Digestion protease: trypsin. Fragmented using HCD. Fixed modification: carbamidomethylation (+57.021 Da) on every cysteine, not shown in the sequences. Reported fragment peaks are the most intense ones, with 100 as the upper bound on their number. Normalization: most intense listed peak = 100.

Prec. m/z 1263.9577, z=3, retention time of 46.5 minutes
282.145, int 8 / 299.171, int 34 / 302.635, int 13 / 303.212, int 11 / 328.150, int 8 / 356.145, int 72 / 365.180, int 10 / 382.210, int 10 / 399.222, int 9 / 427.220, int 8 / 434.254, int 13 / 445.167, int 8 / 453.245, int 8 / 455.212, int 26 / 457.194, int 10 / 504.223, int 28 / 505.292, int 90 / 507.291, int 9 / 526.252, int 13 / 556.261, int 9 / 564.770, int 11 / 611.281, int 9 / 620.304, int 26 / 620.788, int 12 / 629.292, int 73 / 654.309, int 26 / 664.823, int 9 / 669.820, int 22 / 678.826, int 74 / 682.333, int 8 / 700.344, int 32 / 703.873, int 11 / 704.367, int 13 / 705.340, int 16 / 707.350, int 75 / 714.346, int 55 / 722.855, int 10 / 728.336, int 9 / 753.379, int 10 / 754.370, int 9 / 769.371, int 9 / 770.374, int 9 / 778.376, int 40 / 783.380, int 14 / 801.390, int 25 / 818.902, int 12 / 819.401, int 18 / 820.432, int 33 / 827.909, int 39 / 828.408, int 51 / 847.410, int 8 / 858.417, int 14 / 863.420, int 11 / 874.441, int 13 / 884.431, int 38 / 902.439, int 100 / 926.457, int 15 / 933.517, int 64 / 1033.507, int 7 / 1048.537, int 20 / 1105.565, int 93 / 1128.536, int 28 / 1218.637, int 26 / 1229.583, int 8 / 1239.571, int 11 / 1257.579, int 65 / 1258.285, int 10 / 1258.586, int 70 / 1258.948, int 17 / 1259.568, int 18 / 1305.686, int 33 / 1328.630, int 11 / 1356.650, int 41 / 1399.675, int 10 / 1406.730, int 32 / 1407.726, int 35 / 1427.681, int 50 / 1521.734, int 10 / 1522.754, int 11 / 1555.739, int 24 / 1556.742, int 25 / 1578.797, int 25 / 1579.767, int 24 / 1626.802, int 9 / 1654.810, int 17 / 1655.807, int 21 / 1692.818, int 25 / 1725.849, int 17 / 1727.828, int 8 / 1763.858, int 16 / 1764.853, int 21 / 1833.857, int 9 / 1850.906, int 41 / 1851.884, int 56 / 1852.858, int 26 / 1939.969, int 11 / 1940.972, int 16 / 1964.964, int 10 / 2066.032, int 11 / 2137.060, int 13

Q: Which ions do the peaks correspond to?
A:
m/z 902.439: b8
m/z 1105.565: y10
m/z 505.292: y4
m/z 707.350: y6
m/z 678.826: b12++
m/z 629.292: b11++
m/z 356.145: PEE internal
m/z 1258.586: b11 M+1
m/z 1257.579: b11
m/z 933.517: y8
m/z 714.346: b13++
m/z 828.408: b15++ M+1
m/z 1427.681: b13
m/z 1356.650: b12
m/z 1850.906: y18
m/z 778.376: b14++
m/z 827.909: b15++
m/z 884.431: b8-H2O
m/z 1407.726: y13 M+1
m/z 299.171: VAQ internal
m/z 820.432: y7
m/z 1305.686: y12
m/z 1406.730: y13
m/z 700.344: b6
m/z 504.223: b4
m/z 1128.536: b10
m/z 654.309: PEEVAQ internal
m/z 455.212: PEEV internal
m/z 801.390: b7
m/z 1692.818: y16
m/z 1556.742: b14 M+1
m/z 1555.739: b14
m/z 669.820: b12-H2O++
m/z 1764.853: y17 M+1
m/z 1655.807: b15 M+1
m/z 1048.537: y9
m/z 819.401: b15-NH3++
m/z 1654.810: b15
m/z 1725.849: b16
m/z 1763.858: y17
m/z 1940.972: b18 M+1
m/z 705.340: b13-H2O++
m/z 783.380: b7-H2O
m/z 434.254: y3
m/z 874.441: a8
m/z 526.252: PEEVA internal
m/z 818.902: b15-H2O++
m/z 1239.571: b11-H2O
m/z 564.770: b10++
m/z 303.212: y2
m/z 1939.969: b18
m/z 703.873: y13++
m/z 863.420: b16++
m/z 457.194: TPEE internal
m/z 1258.285: parent-NH3+++
m/z 1833.857: y18-NH3
m/z 399.222: PVTT internal
m/z 556.261: b10-NH3++
m/z 769.371: b14-H2O++
m/z 1229.583: a11
m/z 328.150: TPE internal
m/z 682.333: b6-H2O

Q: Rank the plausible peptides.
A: EMSRPVTTPEEVAQVATISANGDTSIGDLISDAMKR
Conf.: very strong, 99%